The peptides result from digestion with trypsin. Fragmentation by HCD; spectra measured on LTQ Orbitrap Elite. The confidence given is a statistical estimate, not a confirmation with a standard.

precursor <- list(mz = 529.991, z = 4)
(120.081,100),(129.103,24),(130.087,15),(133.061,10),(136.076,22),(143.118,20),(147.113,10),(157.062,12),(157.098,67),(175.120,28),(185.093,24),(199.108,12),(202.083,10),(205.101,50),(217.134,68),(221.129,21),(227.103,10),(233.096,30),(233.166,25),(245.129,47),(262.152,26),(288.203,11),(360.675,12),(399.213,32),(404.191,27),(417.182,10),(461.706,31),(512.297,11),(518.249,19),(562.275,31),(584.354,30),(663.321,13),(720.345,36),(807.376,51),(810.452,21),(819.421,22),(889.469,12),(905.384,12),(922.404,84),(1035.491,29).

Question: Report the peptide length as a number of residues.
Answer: A total of 19 residues.

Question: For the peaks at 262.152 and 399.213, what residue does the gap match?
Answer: Difference 137.061, in line with histidine (H) (residue mass 137.059).

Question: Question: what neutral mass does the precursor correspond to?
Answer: 2115.935 Da. Working: subtract the proton mass 1.00728 from the m/z, then multiply by 4.

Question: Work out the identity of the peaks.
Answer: y1 +R 175.120, y2 +S 262.152, y3 +H 399.213, y4 +Y 562.275, y5 +T 663.321, y6 +G 720.345, y6++ 360.675, y7 +S 807.376, y7++ 404.191, y8 +N[Deamidated] 922.404, y8++ 461.706, y9 +L 1035.491, y9++ 518.249, b2 +TM 233.096, y8-NH3 905.384, b4-H2O 417.182, a2 205.101, int(NS) 202.083, int(PF-CO) 217.134, int(PF) 245.129, imm. F 120.081, imm. Y 136.076

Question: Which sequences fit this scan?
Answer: TMTTNSSDPFLN[Deamidated]SGTYHSR
ID confidence: 0.99